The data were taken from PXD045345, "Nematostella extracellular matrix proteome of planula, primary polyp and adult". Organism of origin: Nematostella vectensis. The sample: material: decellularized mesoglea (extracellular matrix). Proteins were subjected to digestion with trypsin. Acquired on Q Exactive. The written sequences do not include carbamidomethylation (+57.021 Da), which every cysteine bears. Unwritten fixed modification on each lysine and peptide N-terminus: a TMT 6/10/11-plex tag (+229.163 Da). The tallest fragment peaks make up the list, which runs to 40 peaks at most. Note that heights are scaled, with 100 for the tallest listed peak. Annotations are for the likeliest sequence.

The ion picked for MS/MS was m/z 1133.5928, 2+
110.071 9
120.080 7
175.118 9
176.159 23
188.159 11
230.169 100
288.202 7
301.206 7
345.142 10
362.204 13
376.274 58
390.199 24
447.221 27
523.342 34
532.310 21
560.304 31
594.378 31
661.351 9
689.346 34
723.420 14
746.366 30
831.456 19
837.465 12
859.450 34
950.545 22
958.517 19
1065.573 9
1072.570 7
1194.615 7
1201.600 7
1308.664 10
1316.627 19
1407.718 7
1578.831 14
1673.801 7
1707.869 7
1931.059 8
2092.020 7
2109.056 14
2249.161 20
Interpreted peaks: 230.169 = whole tag, 376.274 = y1, 859.450 = b6, 689.346 = b4, 523.342 = y2, 594.378 = y3, 560.304 = b3, 746.366 = b5, 447.221 = b2, 390.199 = b1, 950.545 = y6, 532.310 = a3, 958.517 = b7, 1316.627 = b10, 831.456 = a6, 723.420 = y4, 362.204 = a1, 837.465 = y5, 1308.664 = y9, 1065.573 = y7, 661.351 = a4, 1407.718 = y10, 120.080 = imm F, 1072.570 = b8, 1194.615 = y8, 1201.600 = b9
Best hit: CGIEGIVNEDLNEAFK
How sure: confident, 99%
Next best: none found
Modifications: only the fixed ones | Monoisotopic mass: 2265.1717 Da | Precursor error: -0.3 ppm | Intensity explained: 80% | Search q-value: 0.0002 | Organism: Nematostella vectensis | Measured neutral mass: 2265.171 Da | Residues whose order the peaks leave open: none